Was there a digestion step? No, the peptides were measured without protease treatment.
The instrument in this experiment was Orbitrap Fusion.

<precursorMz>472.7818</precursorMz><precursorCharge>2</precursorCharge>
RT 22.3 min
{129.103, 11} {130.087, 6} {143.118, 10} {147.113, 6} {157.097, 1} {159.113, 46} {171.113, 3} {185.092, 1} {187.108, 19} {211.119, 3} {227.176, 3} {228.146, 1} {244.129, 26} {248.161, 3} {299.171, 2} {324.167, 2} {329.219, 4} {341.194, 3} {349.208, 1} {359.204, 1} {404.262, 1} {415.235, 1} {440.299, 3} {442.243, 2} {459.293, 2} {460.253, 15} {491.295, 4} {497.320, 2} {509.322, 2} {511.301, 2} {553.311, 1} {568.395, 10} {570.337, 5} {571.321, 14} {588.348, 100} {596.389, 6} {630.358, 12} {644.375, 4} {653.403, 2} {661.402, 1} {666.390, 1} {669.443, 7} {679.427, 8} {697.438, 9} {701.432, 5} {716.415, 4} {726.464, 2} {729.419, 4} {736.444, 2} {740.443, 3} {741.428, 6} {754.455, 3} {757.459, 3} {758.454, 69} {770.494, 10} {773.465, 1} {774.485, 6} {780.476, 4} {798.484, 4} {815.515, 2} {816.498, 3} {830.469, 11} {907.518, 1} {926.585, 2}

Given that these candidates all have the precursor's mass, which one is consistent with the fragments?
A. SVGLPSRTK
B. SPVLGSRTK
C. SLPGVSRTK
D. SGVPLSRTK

A, that is, SVGLPSRTK. Per candidate, the matched b and y ions number 10 for A, 7 for B, 5 for C and 7 for D.

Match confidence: confident, 99%
Marked peaks:
129.103	y1-H2O
130.087	y1-NH3
147.113	y1
157.097	VG internal
159.113	a2
185.092	PS internal
187.108	b2
244.129	b3
248.161	y2
341.194	PSR internal
349.208	b7(2+)
404.262	y3
442.243	PSRT internal
491.295	y4
570.337	y5-H2O
571.321	y5-NH3
588.348	y5
701.432	y6
740.443	y7-H2O
741.428	y7-NH3
758.454	y7
Further peaks fit a co-eluting peptide: AVIRGVTTK (2+, m/z 472.80): b2 171.113, b4 440.299, b5 497.320, b6 596.389, y6 661.402, b7 697.438, y7 774.485, b8 798.484